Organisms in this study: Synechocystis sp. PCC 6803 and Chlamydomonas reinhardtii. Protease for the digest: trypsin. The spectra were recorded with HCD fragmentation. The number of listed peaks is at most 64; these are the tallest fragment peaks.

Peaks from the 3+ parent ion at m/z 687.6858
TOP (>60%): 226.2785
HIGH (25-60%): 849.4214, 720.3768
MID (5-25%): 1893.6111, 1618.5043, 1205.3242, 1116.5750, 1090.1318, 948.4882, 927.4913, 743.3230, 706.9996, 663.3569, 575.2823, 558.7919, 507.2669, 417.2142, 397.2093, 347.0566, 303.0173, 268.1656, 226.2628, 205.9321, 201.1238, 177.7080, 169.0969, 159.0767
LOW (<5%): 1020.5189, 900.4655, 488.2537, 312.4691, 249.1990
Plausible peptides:
  DAPFTAASLAPAVEGGVGGFAR: good
Mods: none
Calculated monoisotopic mass: 2060.0327 Da
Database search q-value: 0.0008
Protein match: Glycine cleavage system P protein (CHLRE_12g534800v5, A8IVM9)
Location: 515-536
Species: Chlamydomonas reinhardtii
Observed mass: 2060.036 Da
Residues whose order the peaks leave open: D1-A10, P11-A12, G16-V17, G18-R22
Identified fragments:
y5	507.27
y7 +GV	663.36
y8 +G	720.38
y9 +E	849.42
y10 +V	948.49
y12 +PA	1116.58
y12++	558.79
a2	159.08
int. PAV	268.17
int. PAVE	397.21
int. APFT	417.21
int. PFTAAS	575.28